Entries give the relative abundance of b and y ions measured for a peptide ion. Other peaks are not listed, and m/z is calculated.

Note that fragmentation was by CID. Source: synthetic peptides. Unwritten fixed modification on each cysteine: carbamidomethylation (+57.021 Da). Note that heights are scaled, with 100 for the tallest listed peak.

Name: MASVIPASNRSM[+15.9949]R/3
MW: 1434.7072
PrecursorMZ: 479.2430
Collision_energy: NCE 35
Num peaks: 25
175.119 6 y(1)
203.085 10 b(2)
205.097 1 y(3)++
283.147 1 y(4)++
290.117 2 b(3)
322.154 1 y(2)
340.169 1 y(5)++
383.685 1 y(6)++
389.185 2 b(4)
409.186 1 y(3)
419.203 1 y(7)++
467.730 38 y(8)++
502.269 2 b(5)
514.271 1 b(10)++
524.272 25 y(9)++
565.287 1 y(4)
573.806 7 y(10)++
617.322 100 y(11)++
631.305 1 b(12)++
652.841 32 y(12)++
670.359 1 b(7)
679.330 1 y(5)
766.362 1 y(6)
837.400 1 y(7)
871.434 1 b(9)

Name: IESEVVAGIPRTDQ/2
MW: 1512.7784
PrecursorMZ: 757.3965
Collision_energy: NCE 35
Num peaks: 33
243.134 1 b(2)
262.103 1 y(2)
330.166 1 b(3)
363.151 1 y(3)
393.709 1 y(7)++
429.227 1 y(8)++
459.209 1 b(4)
478.762 1 y(9)++
519.252 1 y(4)
528.296 1 y(10)++
558.277 6 b(5)
576.325 1 b(11)++
592.817 1 y(11)++
616.305 100 y(5)
626.848 1 b(12)++
657.345 10 b(6)
684.362 3 b(13)++
700.854 3 y(13)++
728.383 15 b(7)
729.389 14 y(6)
785.404 12 b(8)
786.410 53 y(7)
857.448 32 y(8)
898.488 59 b(9)
956.516 22 y(9)
995.541 1 b(10)
1055.584 4 y(10)
1151.642 2 b(11)
1184.627 1 y(11)
1252.690 1 b(12)
1271.659 3 y(12)
1367.717 2 b(13)
1400.702 1 y(13)

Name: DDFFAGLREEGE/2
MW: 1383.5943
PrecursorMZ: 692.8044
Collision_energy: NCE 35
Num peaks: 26
205.082 7 y(2)
231.061 2 b(2)
334.124 5 y(3)
378.130 29 b(3)
395.190 1 y(7)++
463.167 8 y(4)
504.243 5 y(9)++
525.198 21 b(4)
526.246 5 b(9)++
577.777 32 y(10)++
590.767 10 b(10)++
596.235 51 b(5)
619.268 87 y(5)
619.278 87 b(11)++
635.291 4 y(11)++
653.257 11 b(6)
732.352 17 y(6)
766.341 38 b(7)
789.374 100 y(7)
860.411 77 y(8)
922.442 29 b(8)
1007.479 33 y(9)
1051.484 16 b(9)
1154.548 2 y(10)
1180.527 47 b(10)
1237.548 13 b(11)

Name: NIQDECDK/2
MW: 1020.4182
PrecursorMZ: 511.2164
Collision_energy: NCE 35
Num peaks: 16
147.113 1 y(1)
228.134 25 b(2)
262.140 3 y(2)
276.110 1 y(4)++
356.193 11 b(3)
397.653 6 y(6)++
422.170 3 y(3)
454.195 13 y(7)++
471.220 7 b(4)
551.213 5 y(4)
600.262 4 b(5)
666.240 27 y(5)
760.293 5 b(6)
794.299 100 y(6)
875.320 4 b(7)
907.383 1 y(7)

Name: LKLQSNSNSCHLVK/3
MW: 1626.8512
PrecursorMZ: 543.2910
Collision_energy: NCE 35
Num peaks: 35
178.139 1 b(3)++
242.168 10 b(4)++
242.186 10 b(2)
246.181 3 y(2)
328.681 1 y(5)++
355.270 4 b(3)
359.265 3 y(3)
372.197 3 y(6)++
386.222 3 b(7)++
429.219 5 y(7)++
443.243 3 b(8)++
472.735 4 y(8)++
483.329 3 b(4)
486.759 4 b(9)++
496.324 4 y(4)
529.756 3 y(9)++
570.361 1 b(5)
573.272 13 y(10)++
635.304 4 b(11)++
637.301 7 y(11)++
656.355 6 y(5)
684.404 8 b(6)
691.846 10 b(12)++
693.843 100 y(12)++
741.380 23 b(13)++
743.387 10 y(6)
757.891 7 y(13)++
771.436 2 b(7)
857.430 3 y(7)
885.479 1 b(8)
944.462 1 y(8)
972.511 1 b(9)
1058.505 1 y(9)
1132.542 1 b(10)
1145.537 1 y(10)

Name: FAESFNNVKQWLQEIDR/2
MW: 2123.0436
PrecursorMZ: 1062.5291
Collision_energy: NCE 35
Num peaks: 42
348.155 2 b(3)
403.230 10 y(3)
435.187 3 b(4)
519.256 1 b(9)++
532.273 17 y(4)
544.280 5 y(8)++
582.256 5 b(5)
583.285 2 b(10)++
608.328 3 y(9)++
660.331 28 y(5)
676.325 2 b(11)++
696.299 3 b(6)
771.905 9 y(12)++
773.415 46 y(6)
796.896 1 b(13)++
810.342 4 b(7)
845.439 11 y(13)++
861.418 2 b(14)++
888.955 59 y(14)++
909.410 22 b(8)
917.960 6 b(15)++
953.476 26 y(15)++
959.495 91 y(7)
975.473 2 b(16)++
988.995 11 y(16)++
1037.505 7 b(9)
1087.553 74 y(8)
1165.564 21 b(10)
1215.648 100 y(9)
1314.716 26 y(10)
1351.643 11 b(11)
1428.759 23 y(11)
1464.727 10 b(12)
1542.802 19 y(12)
1592.786 6 b(13)
1689.871 3 y(13)
1721.828 5 b(14)
1776.903 3 y(14)
1834.912 4 b(15)
1905.945 1 y(15)
1949.939 14 b(16)
1976.982 1 y(16)

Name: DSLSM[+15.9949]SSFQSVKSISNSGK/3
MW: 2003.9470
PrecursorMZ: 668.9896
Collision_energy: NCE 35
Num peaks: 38
203.066 1 b(2)
203.108 1 y(4)++
204.134 1 y(2)
291.166 1 y(3)
303.166 1 y(6)++
316.150 3 b(3)
403.182 5 b(4)
405.209 1 y(4)
410.730 4 y(8)++
460.264 3 y(9)++
492.241 4 y(5)
503.780 11 y(10)++
550.218 2 b(5)
567.809 3 y(11)++
605.325 9 y(6)
637.250 18 b(6)
641.344 21 y(12)++
657.306 70 b(12)++
684.859 16 y(13)++
692.357 4 y(7)
700.822 3 b(13)++
728.376 35 y(14)++
757.364 4 b(14)++
800.880 4 b(15)++
801.893 34 y(15)++
820.452 2 y(8)
845.409 100 y(16)++
857.901 5 b(16)++
901.951 9 y(17)++
919.521 2 y(9)
929.928 2 b(18)++
945.467 2 y(18)++
999.409 2 b(9)
1006.553 1 y(10)
1086.441 1 b(10)
1134.611 1 y(11)
1185.509 1 b(11)
1281.680 1 y(12)